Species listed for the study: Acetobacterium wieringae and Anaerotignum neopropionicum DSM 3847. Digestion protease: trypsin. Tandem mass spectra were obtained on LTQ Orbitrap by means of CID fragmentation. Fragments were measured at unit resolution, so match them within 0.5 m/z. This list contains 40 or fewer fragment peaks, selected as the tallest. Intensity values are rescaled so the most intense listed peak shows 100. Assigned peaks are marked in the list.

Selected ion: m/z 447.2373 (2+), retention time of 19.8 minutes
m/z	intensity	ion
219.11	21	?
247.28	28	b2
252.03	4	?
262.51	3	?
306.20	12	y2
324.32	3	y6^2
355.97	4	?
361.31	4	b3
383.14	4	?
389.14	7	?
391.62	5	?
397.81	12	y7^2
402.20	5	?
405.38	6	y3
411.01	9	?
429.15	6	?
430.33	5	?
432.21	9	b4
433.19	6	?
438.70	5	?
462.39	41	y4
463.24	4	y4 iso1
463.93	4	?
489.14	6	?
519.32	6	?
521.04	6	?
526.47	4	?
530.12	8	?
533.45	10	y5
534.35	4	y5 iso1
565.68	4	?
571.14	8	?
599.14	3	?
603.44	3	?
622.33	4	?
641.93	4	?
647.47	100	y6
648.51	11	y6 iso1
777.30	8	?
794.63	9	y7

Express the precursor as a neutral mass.
Subtract 1.00728 from the m/z and multiply the result by 2: 892.460 Da.

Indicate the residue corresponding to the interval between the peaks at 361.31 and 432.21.
The spacing of 70.90 matches alanine (A), whose residue mass is 71.04.

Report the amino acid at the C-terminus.
Residue: arginine (R).

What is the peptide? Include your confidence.
1) VFNAGVMR: 99%

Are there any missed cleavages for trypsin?
It has none.

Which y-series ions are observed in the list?
y2, y3, y4, y5, y6 and y7.

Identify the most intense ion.
m/z: 647.47 | Ion: y6 | Description: the last 6 residues (NAGVMR), charge 1+